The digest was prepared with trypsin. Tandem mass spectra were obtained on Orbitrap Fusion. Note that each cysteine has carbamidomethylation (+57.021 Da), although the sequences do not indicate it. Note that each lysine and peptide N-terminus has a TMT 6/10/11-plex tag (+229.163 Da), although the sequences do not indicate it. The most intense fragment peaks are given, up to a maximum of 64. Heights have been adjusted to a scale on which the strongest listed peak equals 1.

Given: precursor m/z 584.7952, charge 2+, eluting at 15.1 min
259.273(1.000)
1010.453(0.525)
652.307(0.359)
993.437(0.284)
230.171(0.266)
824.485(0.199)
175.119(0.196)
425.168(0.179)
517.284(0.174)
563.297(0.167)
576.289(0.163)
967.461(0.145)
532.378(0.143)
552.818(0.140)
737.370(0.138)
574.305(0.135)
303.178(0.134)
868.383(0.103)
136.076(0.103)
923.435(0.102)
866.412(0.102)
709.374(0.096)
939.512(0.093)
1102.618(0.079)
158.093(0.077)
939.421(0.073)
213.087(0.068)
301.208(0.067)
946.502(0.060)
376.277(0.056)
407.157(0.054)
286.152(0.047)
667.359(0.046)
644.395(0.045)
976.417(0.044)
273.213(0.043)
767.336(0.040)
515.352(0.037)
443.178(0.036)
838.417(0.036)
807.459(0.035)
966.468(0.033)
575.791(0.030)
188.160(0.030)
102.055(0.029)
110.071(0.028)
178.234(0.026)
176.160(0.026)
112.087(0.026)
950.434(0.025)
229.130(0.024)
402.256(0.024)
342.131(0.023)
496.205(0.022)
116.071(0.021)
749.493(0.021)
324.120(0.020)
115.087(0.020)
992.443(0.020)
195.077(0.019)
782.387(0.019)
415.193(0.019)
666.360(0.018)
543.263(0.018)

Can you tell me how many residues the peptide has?
Peptide length = 9 residues.

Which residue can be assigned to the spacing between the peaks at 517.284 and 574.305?
They sit 57.021 apart, and that matches glycine (G) (residue mass 57.021).

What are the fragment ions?
mz,ion
175.119,y1
303.178,y3
652.307,y6
767.336,y7
868.383,y8
301.208,b1
402.256,b2
517.284,b3
574.305,b4
737.370,b5
866.412,b6
923.435,b7
158.093,y1-NH3
229.130,y2-NH3
286.152,y3-NH3
415.193,y4-NH3
273.213,a1
709.374,a5
838.417,a6
575.791,parent-H2O 2+
407.157,internal GYEG
102.055,E immonium
112.087,R-NH3 immonium
136.076,Y immonium
230.171,tag ion

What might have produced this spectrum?
ATDGYEGAR (0.99)

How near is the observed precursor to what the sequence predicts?
Error +3.0 ppm vs. calculated m/z 584.7934.

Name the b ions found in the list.
b1, b2, b3, b4, b5, b6 and b7.

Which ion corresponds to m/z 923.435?
It is b7 at m/z 923.435: the first 7 residues (ATDGYEG), charge 1+.